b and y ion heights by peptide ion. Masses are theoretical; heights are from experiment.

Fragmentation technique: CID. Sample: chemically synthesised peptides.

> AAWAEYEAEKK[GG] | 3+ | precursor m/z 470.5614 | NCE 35
634.301,1000 [y9++]
541.262,435 [y8++]
505.743,176 [y7++]
441.222,141 [y6++]
329.161,118 [b3+]
400.198,94 [b4+]
589.330,94 [y4+]
143.081,47 [b2+]
295.169,47 [y4++]
518.293,47 [y3+]
529.241,47 [b5+]
389.251,35 [y2+]
669.820,35 [y10++]
261.156,24 [y1+]
692.304,24 [b6+]
718.373,24 [y5+]
821.346,24 [b7+]
881.436,24 [y6+]
359.690,12 [y5++]

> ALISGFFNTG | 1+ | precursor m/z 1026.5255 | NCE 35
951.493,1000 [b9+]
736.403,490 [b7+]
729.320,410 [y7+]
850.446,390 [b8+]
589.334,330 [b6+]
842.404,210 [y8+]
642.288,60 [y6+]
585.267,40 [y5+]
438.198,20 [y4+]

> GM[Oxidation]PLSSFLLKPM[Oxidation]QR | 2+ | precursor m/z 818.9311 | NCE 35
716.903,1000 [y12++]
547.266,692 [y4+]
675.361,461 [y5+]
788.445,385 [y6+]
901.529,231 [y7+]
962.502,231 [b9+]
611.834,154 [y10++]
1048.597,154 [y8+]
1135.629,154 [y9+]
1222.661,154 [y10+]
668.376,77 [y11++]
1090.597,77 [b10+]

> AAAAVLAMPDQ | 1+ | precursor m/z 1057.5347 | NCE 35
699.386,1000 [b8+]
568.345,310 [b7+]
490.197,100 [y4+]
497.308,80 [b6+]
359.156,50 [y3+]
674.318,50 [y6+]
561.234,30 [y5+]
911.466,30 [b10+]
384.224,20 [b5+]
773.386,20 [y7+]
796.439,20 [b9+]